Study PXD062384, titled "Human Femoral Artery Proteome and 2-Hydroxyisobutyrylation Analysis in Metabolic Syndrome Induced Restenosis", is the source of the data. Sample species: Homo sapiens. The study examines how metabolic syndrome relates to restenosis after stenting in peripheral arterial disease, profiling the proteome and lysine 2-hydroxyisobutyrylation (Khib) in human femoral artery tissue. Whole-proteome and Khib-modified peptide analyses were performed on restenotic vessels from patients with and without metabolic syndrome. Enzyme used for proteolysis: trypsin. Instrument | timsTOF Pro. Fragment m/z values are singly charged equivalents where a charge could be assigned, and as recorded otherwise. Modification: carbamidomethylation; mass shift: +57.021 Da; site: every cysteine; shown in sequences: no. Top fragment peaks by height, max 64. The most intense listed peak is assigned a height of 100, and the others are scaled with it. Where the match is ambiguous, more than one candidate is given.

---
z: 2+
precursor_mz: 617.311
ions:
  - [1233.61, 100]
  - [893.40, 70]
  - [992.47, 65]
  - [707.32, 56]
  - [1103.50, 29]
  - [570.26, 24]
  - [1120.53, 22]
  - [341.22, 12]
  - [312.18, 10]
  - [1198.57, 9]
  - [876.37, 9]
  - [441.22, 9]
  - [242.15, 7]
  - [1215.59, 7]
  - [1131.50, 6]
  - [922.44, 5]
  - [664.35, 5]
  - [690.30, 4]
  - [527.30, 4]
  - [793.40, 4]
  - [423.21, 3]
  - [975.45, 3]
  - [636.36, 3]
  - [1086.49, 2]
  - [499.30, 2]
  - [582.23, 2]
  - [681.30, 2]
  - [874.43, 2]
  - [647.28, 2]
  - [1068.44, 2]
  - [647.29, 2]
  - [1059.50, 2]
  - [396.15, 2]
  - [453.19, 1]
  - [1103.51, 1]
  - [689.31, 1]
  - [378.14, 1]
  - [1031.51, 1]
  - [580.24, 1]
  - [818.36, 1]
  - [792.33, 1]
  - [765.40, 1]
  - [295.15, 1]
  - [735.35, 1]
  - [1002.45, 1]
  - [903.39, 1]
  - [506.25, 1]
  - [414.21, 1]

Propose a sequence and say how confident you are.
  IQVWHEEHR 0.99

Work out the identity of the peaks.
242.15,b2
295.15,y2-17
312.18,y2
341.22,b3
378.14,internal HEE-18
396.15,internal HEE
414.21,internal QVW
423.21,y3-18
441.22,y3
453.19,internal WHE
499.30,a4
527.30,b4
570.26,y4
582.23,internal WHEE
636.36,a5
664.35,b5
689.31,y5-18
690.30,y5-17
707.32,y5
765.40,a6
793.40,b6
876.37,y6-17
893.40,y6
922.44,b7
975.45,y7-17
992.47,y7
1031.51,a8
1059.50,b8
1103.50,y8-17
1120.53,y8
1233.61,precursor

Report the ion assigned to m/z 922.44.
m/z: 922.44 | Ion: b7 | Description: the first 7 residues (IQVWHEE), charge 1+

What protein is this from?
Moesin (MSN, P26038), residues 172 to 180.

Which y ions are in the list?
y2, y3, y4, y5, y6, y7 and y8.